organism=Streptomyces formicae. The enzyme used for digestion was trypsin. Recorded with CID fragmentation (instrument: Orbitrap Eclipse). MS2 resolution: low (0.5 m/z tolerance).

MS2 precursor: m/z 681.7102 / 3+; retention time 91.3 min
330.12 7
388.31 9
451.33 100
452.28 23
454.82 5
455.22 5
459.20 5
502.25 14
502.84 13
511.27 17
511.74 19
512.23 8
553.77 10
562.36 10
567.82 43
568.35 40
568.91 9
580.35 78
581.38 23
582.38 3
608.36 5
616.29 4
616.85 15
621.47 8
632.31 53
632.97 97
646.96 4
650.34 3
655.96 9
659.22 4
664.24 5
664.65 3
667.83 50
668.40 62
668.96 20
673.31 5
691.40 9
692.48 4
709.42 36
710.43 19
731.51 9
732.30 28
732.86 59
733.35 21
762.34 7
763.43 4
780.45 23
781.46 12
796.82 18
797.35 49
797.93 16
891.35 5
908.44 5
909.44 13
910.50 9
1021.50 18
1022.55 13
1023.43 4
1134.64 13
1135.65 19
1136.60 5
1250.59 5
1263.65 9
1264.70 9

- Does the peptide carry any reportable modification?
  Reportable modification: yes; a TMTpro tag on the N-terminus and a TMTpro tag on K12.

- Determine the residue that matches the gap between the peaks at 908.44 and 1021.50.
  The two peaks differ by 113.06; this matches leucine or isoleucine (L/I), residue mass 113.08.

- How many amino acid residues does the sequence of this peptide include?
  Length: 12 residues.

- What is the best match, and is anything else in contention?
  {"[TMTpro]-MIEETLLEAEEK[TMTpro]": "99%"}

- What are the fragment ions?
  y1+ = 451.33, y1+ isotope = 452.28, b6-H2O++ = 502.25, b6++ = 511.27, y2-H2O+ = 562.36, b7++ = 567.82, y2+ = 580.35, y2+ isotope = 581.38, b8++ = 632.31, a3+ = 650.34, b9++ = 667.83, y3-H2O+ = 691.40, y3-H2O+ isotope = 692.48, y3+ = 709.42, y3+ isotope = 710.43, b10++ = 732.86, y4-H2O+ = 762.34, y4+ = 780.45, y4+ isotope = 781.46, b11++ = 797.35, b5+ = 908.44, y5+ = 909.44, y5+ isotope = 910.50, b6+ = 1021.50, b7+ = 1134.64, y7+ = 1135.65, y7+ isotope = 1136.60, b8+ = 1263.65

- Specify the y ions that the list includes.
  y1, y2, y3, y4, y5 and y7.

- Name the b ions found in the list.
  b5, b6, b7, b8, b9, b10 and b11.